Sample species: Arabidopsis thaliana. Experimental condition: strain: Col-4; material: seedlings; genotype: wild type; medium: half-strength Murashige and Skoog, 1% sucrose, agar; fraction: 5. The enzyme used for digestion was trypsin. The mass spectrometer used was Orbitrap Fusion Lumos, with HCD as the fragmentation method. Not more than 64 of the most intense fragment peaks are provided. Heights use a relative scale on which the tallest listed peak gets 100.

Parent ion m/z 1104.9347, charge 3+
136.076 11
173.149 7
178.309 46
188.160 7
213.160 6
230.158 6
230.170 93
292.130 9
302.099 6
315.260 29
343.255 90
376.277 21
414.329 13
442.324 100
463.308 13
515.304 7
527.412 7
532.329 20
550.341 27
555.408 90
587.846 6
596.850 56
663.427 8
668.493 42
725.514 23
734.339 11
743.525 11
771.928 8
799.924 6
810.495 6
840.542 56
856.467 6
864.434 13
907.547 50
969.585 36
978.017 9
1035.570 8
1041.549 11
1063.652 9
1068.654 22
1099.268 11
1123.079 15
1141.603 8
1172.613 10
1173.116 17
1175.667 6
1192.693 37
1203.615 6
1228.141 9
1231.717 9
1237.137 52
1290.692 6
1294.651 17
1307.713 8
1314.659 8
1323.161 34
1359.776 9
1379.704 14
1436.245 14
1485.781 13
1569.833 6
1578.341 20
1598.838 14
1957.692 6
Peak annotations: 376.277: y1 +K(tmt), 463.308: y2 +S, 550.341: y3 +S, 663.427: y4 +I, 810.495: y5 +F, 907.547: y6 +P, 1063.652: y7 +R, 532.329: y7(2+), 1192.693: y8 +E, 596.850: y8(2+), 1307.713: y9 +D, 1598.838: y11 +YQ, 799.924: y11(2+), 856.467: y12(2+) +I, 1041.549: y15(2+) +QQN, 1123.079: y16(2+) +Y, 1172.613: y17(2+) +V, 1237.137: y18(2+) +E, 1294.651: y19(2+) +D, 1323.161: y20(2+) +G, 1379.704: y21(2+) +L, 1436.245: y22(2+) +L, 1485.781: y23(2+) +V, 343.255: b1 +(tmt)-L, 442.324: b2 +V, 555.408: b3 +L, 668.493: b4 +L, 725.514: b5 +G, 840.542: b6 +D, 969.585: b7 +E, 1068.654: b8 +V, 1231.717: b9 +Y, 1359.776: b10 +Q, 1175.667: y8-NH3, 587.846: y8-H2O(2+), 1290.692: y9-NH3, 1228.141: y18-H2O(2+), 1314.659: y20-NH3(2+), 315.260: a1, 414.329: a2, 527.412: a3, 1099.268: prec-NH3(3+), 213.160: internal VL, 292.130: internal YQ, 302.099: internal GDE, 136.076: Imm-Y, 230.170: tag ion, 1173.116: y17(2+)+i
Peptide call: (tmt)-LVLLGDEVYQQNIYQDERPFISSK(tmt), confident
Modifications: a TMT 6/10/11-plex tag on the N-terminus and a TMT 6/10/11-plex tag on K24; Precursor mass error: +0.5 ppm; Intensity explained: 87%; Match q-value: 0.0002; Measured neutral mass: 3311.782 Da